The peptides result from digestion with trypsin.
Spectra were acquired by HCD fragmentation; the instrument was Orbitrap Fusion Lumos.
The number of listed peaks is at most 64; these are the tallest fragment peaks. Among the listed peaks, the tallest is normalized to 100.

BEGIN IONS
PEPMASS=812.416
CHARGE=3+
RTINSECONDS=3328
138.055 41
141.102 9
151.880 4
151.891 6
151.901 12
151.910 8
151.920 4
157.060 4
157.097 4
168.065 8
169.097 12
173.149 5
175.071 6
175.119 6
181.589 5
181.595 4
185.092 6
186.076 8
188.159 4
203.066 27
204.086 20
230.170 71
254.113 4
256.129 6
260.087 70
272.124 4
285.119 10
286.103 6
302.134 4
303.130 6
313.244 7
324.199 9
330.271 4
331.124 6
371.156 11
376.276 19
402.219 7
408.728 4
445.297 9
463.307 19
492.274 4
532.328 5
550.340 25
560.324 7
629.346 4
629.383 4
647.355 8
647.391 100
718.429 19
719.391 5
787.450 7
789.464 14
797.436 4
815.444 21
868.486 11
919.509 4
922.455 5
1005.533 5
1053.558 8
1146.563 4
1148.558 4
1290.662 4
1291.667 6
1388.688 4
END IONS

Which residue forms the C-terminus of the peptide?
Lysine, i.e. K.

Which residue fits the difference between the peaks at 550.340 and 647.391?
The interval measures 97.051 and matches proline (P), residue mass 97.053.

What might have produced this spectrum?
SDGAPASDSK(tmt)PSSTEAAPSSK(tmt)
Est. probability: 99%

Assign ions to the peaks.
141.102 = internal AP-CO, 157.097 = internal PS-CO, 169.097 = internal AP, 175.071 = a_2+, 185.092 = internal PS, 203.066 = b_2+, 230.170 = whole tag, 254.113 = internal PSS-H2O, 256.129 = internal PAS, 260.087 = b_3+, 272.124 = internal PSS, 302.134 = internal TEA, 303.130 = a_4+, 324.199 = y_4++, 331.124 = b_4+, 371.156 = internal PASD, 376.276 = y_1+, 445.297 = y_2-H2O+, 463.307 = y_2+, 532.328 = y_3-H2O+, 550.340 = y_3+, 560.324 = internal DSK(tmt), 629.383 = y_4-H2O+, 647.355 = internal SDSK(tmt), 647.391 = y_4+, 718.429 = y_5+, 789.464 = y_6+, 815.444 = internal PASDSK(tmt), 1290.662 = y_11+, 1291.667 = y_11+ isotope

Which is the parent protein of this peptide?
Brain abundant membrane attached signal protein 1 (BASP1, A0A8D0PSH7), residues 165 to 185.

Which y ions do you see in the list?
y1, y2, y3, y4, y5, y6 and y11.

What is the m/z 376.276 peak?
The peak at m/z 376.276 is assigned to y_1+, which represents the last residue (K), charge 1+.

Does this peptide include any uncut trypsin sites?
There are none.